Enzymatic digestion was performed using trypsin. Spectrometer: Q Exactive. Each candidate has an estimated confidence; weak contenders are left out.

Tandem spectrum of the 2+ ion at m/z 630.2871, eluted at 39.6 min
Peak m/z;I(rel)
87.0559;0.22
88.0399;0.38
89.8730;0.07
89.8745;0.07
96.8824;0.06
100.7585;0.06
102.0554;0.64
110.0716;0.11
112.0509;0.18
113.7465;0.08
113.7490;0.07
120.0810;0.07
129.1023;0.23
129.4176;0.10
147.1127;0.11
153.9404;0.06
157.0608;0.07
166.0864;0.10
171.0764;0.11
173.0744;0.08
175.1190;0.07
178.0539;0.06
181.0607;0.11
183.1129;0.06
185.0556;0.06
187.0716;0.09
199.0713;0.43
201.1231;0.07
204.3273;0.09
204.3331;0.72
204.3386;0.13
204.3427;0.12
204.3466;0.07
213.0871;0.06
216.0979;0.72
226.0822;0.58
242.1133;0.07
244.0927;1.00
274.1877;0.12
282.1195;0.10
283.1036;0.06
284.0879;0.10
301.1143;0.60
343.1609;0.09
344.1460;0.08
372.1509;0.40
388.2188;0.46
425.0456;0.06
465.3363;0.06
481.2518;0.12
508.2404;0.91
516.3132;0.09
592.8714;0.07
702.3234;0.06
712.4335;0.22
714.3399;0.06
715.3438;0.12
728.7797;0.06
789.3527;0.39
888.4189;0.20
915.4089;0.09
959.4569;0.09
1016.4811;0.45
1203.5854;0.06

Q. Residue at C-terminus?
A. F, that is, phenylalanine.

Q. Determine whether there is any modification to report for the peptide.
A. No, nothing to report.

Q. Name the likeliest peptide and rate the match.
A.
* NEGAVSGHPGSTF: almost certain

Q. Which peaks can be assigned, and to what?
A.
- 87.0559: a1
- 102.0554: imm. E
- 110.0716: imm. H
- 120.0810: imm. F
- 166.0864: y1
- 187.0716: internal-EG
- 216.0979: a2
- 226.0822: b2-H2O
- 242.1133: internal-PGS
- 244.0927: b2
- 282.1195: internal-SGH
- 283.1036: b3-H2O
- 284.0879: b3-NH3
- 301.1143: b3
- 343.1609: internal-PGST
- 372.1509: b4
- 508.2404: y5
- 702.3234: y7
- 789.3527: y8
- 888.4189: y9
- 959.4569: y10
- 1016.4811: y11

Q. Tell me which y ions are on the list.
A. y1, y5, y7, y8, y9, y10 and y11.